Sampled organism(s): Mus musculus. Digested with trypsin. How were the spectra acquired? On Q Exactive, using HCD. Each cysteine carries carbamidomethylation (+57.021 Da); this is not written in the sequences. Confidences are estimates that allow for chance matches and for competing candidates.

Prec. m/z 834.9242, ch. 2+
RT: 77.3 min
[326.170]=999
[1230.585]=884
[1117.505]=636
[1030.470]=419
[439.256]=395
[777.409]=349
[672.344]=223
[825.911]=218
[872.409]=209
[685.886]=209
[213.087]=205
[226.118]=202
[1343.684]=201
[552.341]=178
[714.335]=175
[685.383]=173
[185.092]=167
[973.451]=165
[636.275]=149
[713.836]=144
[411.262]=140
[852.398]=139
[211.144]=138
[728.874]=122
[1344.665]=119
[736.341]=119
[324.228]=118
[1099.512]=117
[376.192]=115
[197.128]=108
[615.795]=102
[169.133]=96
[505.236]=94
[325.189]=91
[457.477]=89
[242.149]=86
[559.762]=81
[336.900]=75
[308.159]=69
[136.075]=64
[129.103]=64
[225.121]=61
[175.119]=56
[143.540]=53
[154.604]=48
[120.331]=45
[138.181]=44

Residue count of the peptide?
16 residues long.

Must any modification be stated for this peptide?
None.

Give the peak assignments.
y1 175.119; y4 376.192; y5 505.236; y6 636.275; y8 872.409; y9 973.451; y10 1030.470; y11 1117.505; y12 1230.585; y12++ 615.795; y13 1343.684; y13++ 672.344; y14++ 728.874; y15++ 777.409; b2 213.087; b3 326.170; b4 439.256; b5 552.341; y11-H2O 1099.512; b3-H2O 308.159; a2 185.092; a4 411.262; precursor-H2O++ 825.911; int. PL 211.144; int. PLL 324.228

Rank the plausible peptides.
{"DPLLLSGTHVMEGSGR": 0.99}

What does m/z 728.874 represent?
Peak at m/z 728.874, assigned y14++: the last 14 residues (LLLSGTHVMEGSGR), charge 2+.

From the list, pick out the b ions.
b2, b3, b4 and b5.

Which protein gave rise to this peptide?
Plasma membrane calcium-transporting ATPase 1 (Atp2b1, G5E829), residues 257 to 272.